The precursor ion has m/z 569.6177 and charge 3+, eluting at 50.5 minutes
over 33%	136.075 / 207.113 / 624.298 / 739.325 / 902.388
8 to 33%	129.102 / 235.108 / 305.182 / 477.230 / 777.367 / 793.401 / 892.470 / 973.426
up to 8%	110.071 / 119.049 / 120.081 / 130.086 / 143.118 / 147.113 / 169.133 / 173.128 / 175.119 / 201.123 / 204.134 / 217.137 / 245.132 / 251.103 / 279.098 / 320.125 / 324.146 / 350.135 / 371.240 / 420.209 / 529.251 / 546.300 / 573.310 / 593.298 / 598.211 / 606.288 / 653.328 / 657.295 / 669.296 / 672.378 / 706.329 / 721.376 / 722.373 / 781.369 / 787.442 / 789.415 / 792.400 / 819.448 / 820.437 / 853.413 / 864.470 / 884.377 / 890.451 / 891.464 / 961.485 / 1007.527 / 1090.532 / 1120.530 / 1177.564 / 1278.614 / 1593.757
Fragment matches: y1 (147.113) | y5 (546.300) | y6 (706.329) | y7 (777.367) | y8 (890.451) | y9 (961.485) | y10 (1090.532) | y11 (1177.564) | y12 (1278.614) | y15 (1593.757) | b2 (201.123) | y1-H2O (129.102) | y1-NH3 (130.086) | a2 (173.128)
Top candidate: LSDLTSEAIAC[Carbamidomethyl]GADRK (highly likely, 90%)
PTMs: carbamidomethylation on C11; Formula: C69H119N21O27S; Calculated mass: 1705.8305 Da; Precursor error: +0.5 ppm; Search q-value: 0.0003; Measured neutral mass: 1705.831 Da
Likely interfering peptide: YAYDFGDTGK (2+), giving y2 (204.134) | b2 (235.108) | y3 (305.182) | y4 (420.209) | y5 (477.230) | y6 (624.298) | y7 (739.325) | y8 (902.388) | y9 (973.426)

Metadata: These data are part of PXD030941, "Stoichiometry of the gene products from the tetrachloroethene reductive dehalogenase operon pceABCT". Digestion enzyme: trypsin. Instrument | Orbitrap Exploris 480.